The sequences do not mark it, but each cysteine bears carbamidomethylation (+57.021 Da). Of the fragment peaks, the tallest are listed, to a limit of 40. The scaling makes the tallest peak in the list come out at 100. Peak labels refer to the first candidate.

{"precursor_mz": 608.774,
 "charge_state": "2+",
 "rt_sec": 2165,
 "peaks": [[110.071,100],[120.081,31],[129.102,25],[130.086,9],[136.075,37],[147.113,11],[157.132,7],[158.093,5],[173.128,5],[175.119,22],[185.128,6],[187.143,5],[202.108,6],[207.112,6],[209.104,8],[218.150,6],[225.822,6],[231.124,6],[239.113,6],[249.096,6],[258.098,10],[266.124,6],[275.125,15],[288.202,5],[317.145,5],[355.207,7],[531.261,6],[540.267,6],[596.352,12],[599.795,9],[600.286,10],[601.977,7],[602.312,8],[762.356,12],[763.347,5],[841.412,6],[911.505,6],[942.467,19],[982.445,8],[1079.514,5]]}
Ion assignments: 175.119 (y(1) +R); 762.356 (y(6)); 982.445 (y(8) +GY); 158.093 (y(1)-NH3); 207.112 (a(2)); 120.081 (immonium F); 136.075 (immonium Y)
Best hit: FSGYGQLCER
Assignment confidence: 90%
Mods: only the fixed ones
Formula: C52H77N15O17S
Calculated mass: 1215.5343 Da
Bond coverage: 3 of 9
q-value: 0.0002
Source protein: E3 ubiquitin-protein transferase RMND5A (RMND5A, Q9H871)
Precursor neutral mass: 1215.533 Da

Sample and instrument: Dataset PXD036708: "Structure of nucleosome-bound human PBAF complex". Sample from Homo sapiens. The sample: strain: Expi293F; material: purified recombinant PBAF complex bound to acetylated nucleosome; treatment: DSS cross-linking with ADP-BeF3. Protein digestion was performed with trypsin. The instrument was Q Exactive, and the fragmentation method was HCD.